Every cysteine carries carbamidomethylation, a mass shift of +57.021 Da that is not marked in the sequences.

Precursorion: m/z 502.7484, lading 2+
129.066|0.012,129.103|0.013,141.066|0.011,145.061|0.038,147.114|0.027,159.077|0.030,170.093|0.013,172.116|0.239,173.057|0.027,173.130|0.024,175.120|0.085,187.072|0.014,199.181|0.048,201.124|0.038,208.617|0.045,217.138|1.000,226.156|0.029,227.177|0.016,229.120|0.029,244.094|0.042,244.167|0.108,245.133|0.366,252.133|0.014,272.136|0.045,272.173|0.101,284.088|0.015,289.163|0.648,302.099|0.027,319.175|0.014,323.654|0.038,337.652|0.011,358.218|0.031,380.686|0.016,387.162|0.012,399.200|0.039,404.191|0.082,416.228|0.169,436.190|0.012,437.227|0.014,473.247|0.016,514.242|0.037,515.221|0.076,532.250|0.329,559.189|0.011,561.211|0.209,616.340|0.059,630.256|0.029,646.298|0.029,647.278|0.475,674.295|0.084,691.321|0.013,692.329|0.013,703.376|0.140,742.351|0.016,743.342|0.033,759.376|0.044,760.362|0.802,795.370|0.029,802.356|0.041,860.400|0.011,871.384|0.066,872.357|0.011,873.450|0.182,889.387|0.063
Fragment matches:
- 175.120: y_1 +R
- 289.163: y_2 +N
- 404.191: y_3 +N(+0.98)
- 532.250: y_4 +Q
- 647.278: y_5 +D
- 760.362: y_6 +L
- 380.686: y_6^2+
- 873.450: y_7 +L
- 437.227: y_7^2+
- 245.133: b_2 +ML
- 358.218: b_3 +L
- 473.247: b_4 +D
- 272.136: y_2-NH3
- 387.162: y_3-NH3
- 514.242: y_4-H2O
- 515.221: y_4-NH3
- 630.256: y_5-NH3
- 742.351: y_6-H2O
- 743.342: y_6-NH3
- 217.138: a_2
- 199.181: internal-LL-CO
- 201.124: internal-LD-CO
- 227.177: internal-LL
- 229.120: internal-LD
- 244.094: internal-DQ
Call: MLLDQN(+0.98)NR (prob. 99%)
Mods: deamidation on N6
Monoisotopic mass: 1003.4757 Da
Precursor mass error: +6.5 ppm
Matched intensity: 70%
Observed mass: 1003.482 Da

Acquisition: The sample was taken from Homo sapiens. The experiment used HCD for fragmentation.